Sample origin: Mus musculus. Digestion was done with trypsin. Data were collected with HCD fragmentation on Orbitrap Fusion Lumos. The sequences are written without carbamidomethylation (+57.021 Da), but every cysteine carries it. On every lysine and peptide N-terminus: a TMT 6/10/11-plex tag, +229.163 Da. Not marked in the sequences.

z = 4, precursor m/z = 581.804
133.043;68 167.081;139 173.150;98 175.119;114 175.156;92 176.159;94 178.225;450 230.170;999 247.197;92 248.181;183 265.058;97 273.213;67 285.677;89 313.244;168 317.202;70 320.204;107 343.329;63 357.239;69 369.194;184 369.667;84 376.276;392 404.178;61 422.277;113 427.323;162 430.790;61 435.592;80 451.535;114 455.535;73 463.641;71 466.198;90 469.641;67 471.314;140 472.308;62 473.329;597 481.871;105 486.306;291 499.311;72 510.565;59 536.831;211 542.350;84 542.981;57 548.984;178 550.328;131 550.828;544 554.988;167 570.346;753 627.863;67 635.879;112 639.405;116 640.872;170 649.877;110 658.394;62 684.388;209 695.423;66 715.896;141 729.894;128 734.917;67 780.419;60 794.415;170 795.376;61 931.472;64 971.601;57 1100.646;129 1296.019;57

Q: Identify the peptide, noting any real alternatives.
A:
1. KQQQEPTCEPS(ph)PK (high)

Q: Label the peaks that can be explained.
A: 230.170 [intact tag], 473.329 [y2], 550.828 [b5^2], 376.276 [y1], 486.306 [b4^2], 369.194 [y4^2], 640.872 [b7-H2O^2], 794.415 [b9^2], 1100.646 [b5], 729.894 [b8^2], 639.405 [y4-H3PO4], 422.277 [b3^2], 649.877 [b7^2], 320.204 [y4-H3PO4^2], 542.350 [y3-H3PO4], 133.043 [immonium C(cam)], 971.601 [b4]

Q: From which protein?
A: High mobility group protein HMGI-C (Hmga2, P52927), residues 34 to 46.

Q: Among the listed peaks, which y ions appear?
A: y1, y2 and y4.

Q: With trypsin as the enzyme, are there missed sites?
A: It contains 1, located after K1.

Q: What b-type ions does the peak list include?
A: b3, b4, b5, b7, b8 and b9.